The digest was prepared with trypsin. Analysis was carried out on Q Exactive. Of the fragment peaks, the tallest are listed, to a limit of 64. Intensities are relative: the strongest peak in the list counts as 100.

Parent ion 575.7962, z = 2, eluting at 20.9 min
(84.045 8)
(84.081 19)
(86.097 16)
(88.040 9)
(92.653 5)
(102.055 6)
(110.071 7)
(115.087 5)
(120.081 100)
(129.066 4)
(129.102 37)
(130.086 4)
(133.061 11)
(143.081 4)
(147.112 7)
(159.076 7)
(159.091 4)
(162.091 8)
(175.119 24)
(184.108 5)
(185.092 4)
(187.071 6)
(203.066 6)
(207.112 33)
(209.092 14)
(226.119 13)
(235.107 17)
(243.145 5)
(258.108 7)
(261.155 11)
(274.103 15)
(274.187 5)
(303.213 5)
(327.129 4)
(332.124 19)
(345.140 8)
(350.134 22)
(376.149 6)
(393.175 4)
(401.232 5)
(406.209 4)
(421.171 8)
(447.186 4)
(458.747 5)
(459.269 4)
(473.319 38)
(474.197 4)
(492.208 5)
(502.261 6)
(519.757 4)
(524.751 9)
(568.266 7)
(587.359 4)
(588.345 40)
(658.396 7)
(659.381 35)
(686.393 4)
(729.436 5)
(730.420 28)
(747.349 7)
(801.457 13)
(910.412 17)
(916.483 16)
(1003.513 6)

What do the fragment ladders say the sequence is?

With a charge of 2+, the precursor at m/z 575.7962 amounts to 1149.578 Da as a neutral molecule.

y series | from C-terminus | start H2O + H+ (19.018):
y1 175.119: +156.101 = R
y2 303.213: +128.094 = K
y4 473.319: +170.106 = possibly A + V, or G + L/I (order not shown)
y5 588.345: +115.026 = possibly D
y6 659.381: +71.036 = A
y7 730.420: +71.039 = A
y8 801.457: +71.037 = A
y9 916.483: +115.026 = D
y10 1003.513: +87.030 = S
Gap between the last y ion and the whole peptide (MH+): 147.07 = F

b ladder, read from the N-terminal end, beginning with a proton (1.007):
b2 235.107: +234.100 = possibly A + Y, or F + S, or H + P (order not shown)
b3 350.134: +115.027 = D
b4 421.171: +71.037 = A
b5 492.208: +71.037 = A

So far the sequence reads FSDAAA(115.026 Da)(170.106 Da)KR, with masses in place of the unread parts.

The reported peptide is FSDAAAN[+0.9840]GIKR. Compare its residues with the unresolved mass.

- N[+0.9840]: calculated 115.027, observed 115.026
- GI: calculated 170.106, observed 170.106
Calculated mass 1149.578 Da; observed 1149.578 Da.

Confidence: secure
Matched peaks: 84.081 imm. K-NH3, 86.097 imm. L/I, 88.040 imm. D, 115.087 internal-AA-CO, 120.081 imm. F, 143.081 internal-AA, 159.076 internal-DA-CO, 175.119 y1, 187.071 internal-DA, 203.066 internal-SD, 207.112 a2, 235.107 b2, 258.108 internal-DAA, 274.103 internal-SDA, 303.213 y2, 332.124 b3-H2O, 345.140 internal-SDAA, 350.134 b3, 393.175 a4, 401.232 y8++, 421.171 b4, 458.747 y9++, 473.319 y4, 474.197 b5-H2O, 492.208 b5, 502.261 y10++, 588.345 y5, 659.381 y6, 730.420 y7, 801.457 y8, 916.483 y9, 1003.513 y10